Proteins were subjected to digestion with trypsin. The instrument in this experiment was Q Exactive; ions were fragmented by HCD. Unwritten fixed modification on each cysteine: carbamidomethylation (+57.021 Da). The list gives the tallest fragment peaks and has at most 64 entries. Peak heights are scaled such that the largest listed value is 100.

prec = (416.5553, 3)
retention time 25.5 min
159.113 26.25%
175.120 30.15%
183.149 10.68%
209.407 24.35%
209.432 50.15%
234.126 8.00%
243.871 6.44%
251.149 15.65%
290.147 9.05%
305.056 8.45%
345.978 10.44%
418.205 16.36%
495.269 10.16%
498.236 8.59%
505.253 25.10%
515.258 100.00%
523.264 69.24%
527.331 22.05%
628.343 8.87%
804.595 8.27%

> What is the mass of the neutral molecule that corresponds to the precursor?
Neutral mass: 1246.644 Da; formula: (m/z − 1.00728) × 3.

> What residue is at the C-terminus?
Arginine, i.e. R.

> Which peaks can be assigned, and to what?
175.120 y1 | 290.147 y2 | 418.205 y3 | 515.258 y4 | 628.343 y5 | 251.149 b2 | 523.264 b6 | 498.236 y4-NH3 | 505.253 b6-H2O | 495.269 a6

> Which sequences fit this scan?
LHGGSAPLPQDR (99%)

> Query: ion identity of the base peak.
The ion y4 accounts for m/z 515.258: the last 4 residues (PQDR), charge 1+.

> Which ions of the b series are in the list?
b2 and b6.

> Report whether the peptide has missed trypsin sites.
No, none.

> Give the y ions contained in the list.
y1, y2, y3, y4 and y5.